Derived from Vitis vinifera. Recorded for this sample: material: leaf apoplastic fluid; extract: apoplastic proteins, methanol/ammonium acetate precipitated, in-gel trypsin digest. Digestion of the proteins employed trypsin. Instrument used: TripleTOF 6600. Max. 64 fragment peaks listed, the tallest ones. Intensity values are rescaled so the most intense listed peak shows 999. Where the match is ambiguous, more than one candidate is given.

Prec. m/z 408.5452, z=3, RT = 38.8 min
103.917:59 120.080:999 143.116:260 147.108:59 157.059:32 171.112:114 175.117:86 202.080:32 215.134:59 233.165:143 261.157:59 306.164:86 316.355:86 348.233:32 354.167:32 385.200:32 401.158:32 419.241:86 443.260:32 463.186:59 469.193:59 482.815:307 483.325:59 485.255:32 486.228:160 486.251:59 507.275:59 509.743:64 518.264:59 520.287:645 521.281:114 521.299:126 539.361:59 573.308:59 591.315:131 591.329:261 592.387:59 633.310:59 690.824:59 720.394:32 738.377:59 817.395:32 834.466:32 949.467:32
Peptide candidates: {"AVSNNFATLMR": 0.99}
PTMs: none
Share of listed intensity explained: 70%
Bond coverage: 7 of 10
Residues the ladder does not order: A1-V2, S3-N5
Assigned peaks:
120.08: imm. F
143.12: a2
171.11: b2
175.12: y1
202.08: internal SN
215.13: internal TL
306.16: y2
354.17: b4-H2O
419.24: y3
463.19: internal SNNF
469.19: b5-NH3
486.23: b5
518.26: y9-H2O(2+)
520.29: y4
521.28: y4+i
521.30: y4+i
573.31: y5-H2O
591.33: y5
633.31: b6
720.39: y6-H2O
738.38: y6
949.47: y8-NH3